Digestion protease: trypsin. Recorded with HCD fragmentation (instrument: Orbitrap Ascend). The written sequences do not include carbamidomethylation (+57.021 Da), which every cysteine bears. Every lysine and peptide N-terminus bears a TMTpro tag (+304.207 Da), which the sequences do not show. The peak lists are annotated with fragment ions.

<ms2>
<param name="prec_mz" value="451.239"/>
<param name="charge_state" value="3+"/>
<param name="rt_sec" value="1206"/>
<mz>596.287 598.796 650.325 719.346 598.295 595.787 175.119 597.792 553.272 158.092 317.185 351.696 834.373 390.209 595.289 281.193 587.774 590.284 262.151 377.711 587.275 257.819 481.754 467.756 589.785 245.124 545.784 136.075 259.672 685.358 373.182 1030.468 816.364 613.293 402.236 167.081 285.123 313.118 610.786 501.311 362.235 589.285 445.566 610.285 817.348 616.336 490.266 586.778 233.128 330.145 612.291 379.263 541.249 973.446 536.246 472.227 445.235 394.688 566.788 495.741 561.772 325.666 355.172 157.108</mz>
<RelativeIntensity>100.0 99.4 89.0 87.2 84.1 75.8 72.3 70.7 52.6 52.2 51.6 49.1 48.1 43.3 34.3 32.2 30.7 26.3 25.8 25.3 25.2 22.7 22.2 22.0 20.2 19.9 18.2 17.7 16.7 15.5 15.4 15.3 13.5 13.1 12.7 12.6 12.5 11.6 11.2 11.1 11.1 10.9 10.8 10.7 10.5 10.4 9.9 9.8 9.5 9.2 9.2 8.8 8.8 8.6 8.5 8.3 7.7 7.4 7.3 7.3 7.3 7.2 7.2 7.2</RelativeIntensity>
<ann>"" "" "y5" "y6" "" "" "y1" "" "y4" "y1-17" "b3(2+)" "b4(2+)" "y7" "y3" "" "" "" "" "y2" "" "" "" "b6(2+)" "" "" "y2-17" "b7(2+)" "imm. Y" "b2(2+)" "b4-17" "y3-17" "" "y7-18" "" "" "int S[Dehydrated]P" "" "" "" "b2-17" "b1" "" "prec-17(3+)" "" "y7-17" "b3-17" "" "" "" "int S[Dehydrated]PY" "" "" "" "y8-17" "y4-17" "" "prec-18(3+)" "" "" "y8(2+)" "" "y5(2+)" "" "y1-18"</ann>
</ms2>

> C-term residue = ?
Arginine, written R.

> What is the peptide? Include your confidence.
GRDS[Dehydrated]PYQSR
How sure: fairly confident, 90%
Not ruled out: nothing close

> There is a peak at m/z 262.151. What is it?
m/z 262.151, ion y2, the last 2 residues (SR), charge 1+.

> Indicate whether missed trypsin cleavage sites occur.
1 left uncut: after R2.

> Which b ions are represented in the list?
b1, b2, b3, b4, b6 and b7.

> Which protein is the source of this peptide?
Serine/arginine-rich splicing factor 9 (SRSF9, Q13242), residues 201 to 209.